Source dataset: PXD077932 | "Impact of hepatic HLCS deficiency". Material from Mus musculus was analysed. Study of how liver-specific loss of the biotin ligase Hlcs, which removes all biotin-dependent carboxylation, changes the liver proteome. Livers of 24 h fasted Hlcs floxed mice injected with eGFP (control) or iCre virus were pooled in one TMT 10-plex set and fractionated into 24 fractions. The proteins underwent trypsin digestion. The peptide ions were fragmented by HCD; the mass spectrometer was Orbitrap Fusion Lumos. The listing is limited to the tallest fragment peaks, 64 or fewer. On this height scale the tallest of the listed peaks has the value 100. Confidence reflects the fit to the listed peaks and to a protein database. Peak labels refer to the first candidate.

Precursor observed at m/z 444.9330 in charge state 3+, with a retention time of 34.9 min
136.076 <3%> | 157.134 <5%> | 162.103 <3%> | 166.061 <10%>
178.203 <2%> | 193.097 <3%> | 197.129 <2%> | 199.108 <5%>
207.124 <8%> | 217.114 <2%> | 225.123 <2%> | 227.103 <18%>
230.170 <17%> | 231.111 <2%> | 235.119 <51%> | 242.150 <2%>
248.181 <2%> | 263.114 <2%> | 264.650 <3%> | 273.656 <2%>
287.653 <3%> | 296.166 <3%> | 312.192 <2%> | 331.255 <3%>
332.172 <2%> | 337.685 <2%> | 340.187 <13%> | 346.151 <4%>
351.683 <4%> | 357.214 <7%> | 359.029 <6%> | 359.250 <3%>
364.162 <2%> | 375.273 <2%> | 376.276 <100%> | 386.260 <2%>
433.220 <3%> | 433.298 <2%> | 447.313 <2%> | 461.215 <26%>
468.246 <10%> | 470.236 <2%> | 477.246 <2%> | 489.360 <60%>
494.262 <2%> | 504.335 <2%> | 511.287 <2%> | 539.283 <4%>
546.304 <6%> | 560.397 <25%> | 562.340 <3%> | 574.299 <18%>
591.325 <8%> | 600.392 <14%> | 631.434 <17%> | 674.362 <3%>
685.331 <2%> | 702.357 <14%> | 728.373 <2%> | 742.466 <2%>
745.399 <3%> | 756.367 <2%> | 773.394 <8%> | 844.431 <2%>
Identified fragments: no ion series assigned
Possible identities: no confident match
Measured neutral mass: 1331.777 Da